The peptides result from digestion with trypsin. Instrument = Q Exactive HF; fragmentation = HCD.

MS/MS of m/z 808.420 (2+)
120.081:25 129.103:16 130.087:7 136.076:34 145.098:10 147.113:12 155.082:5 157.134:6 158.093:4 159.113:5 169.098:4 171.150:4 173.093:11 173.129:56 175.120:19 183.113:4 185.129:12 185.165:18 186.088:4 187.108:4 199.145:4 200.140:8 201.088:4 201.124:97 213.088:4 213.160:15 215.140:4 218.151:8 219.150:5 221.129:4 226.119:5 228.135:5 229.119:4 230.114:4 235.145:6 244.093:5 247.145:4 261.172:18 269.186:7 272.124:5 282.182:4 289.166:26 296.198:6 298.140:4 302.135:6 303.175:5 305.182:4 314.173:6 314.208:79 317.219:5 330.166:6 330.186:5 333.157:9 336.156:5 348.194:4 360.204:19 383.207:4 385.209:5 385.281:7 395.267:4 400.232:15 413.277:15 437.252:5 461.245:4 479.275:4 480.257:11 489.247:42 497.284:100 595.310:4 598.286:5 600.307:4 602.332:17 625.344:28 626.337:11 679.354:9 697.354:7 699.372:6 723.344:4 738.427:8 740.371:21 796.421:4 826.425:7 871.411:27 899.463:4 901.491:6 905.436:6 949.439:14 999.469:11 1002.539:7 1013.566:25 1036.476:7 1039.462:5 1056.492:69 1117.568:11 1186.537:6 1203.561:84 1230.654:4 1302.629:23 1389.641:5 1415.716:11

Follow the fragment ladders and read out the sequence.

In neutral form, the 2+ precursor at m/z 808.420 has a mass of 1614.825 Da.

y ladder (C-terminus first), start = water + proton (19.018):
y1 175.120: +156.102 = R
y? 303.175: +128.055 = a gap consistent with Q, or A + G
y? 400.232: +97.057 = P
y? 497.284: +97.052 = P
y? 740.371: +243.087 = a gap consistent with D + Q, or E + N, or G + W
y? 871.411: +131.040 = M
y? 999.469: +128.058 = Q
y? 1056.492: +57.023 = G
y? 1203.561: +147.069 = F
y? 1302.629: +99.068 = V
y? 1415.716: +113.087 = L/I
From: last y ion; to: whole peptide (MH+); difference: 200.12 = a gap consistent with L/I + S, or T + V

The b series goes from the N-terminus, and its starting value is a proton (1.007):
b2 201.124: +200.117 = a gap consistent with L/I + S, or T + V
b3 314.208: +113.084 = L/I
b4 413.277: +99.069 = V

Sequence with mass gaps: (200.117 Da)LVFGQM(243.087 Da)PP(128.055 Da)R. Each L may be isoleucine.

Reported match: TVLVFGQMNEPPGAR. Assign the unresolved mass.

TV weighs 200.116, for the gap of 200.117.
NE weighs 243.086, for the gap of 243.087.
GA weighs 128.059, for the gap of 128.055.
Whole peptide: calculated 1614.819 Da, measured 1614.825.

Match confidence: 99%
Interpreted peaks: 120.08: F immonium | 155.08: internal-PG | 158.09: y1-NH3 | 173.13: a2 | 175.12: y1 | 183.11: b2-H2O | 185.17: internal-VL-CO | 186.09: internal-GQ | 201.12: b2 | 213.16: internal-VL | 219.15: internal-VF-CO | 226.12: internal-PGA | 244.09: internal-NE | 247.15: internal-VF | 296.20: b3-H2O | 303.18: y3 | 314.21: b3 | 333.16: internal-FGQ | 383.21: y4-NH3 | 385.28: a4 | 395.27: b4-H2O | 400.23: y4 | 413.28: b4 | 480.26: y5-NH3 | 497.28: y5 | 723.34: y7-NH3 | 740.37: y7 | 871.41: y8 | 999.47: y9 | 1039.46: y10-NH3 | 1056.49: y10 | 1186.54: y11-NH3 | 1203.56: y11 | 1302.63: y12 | 1415.72: y13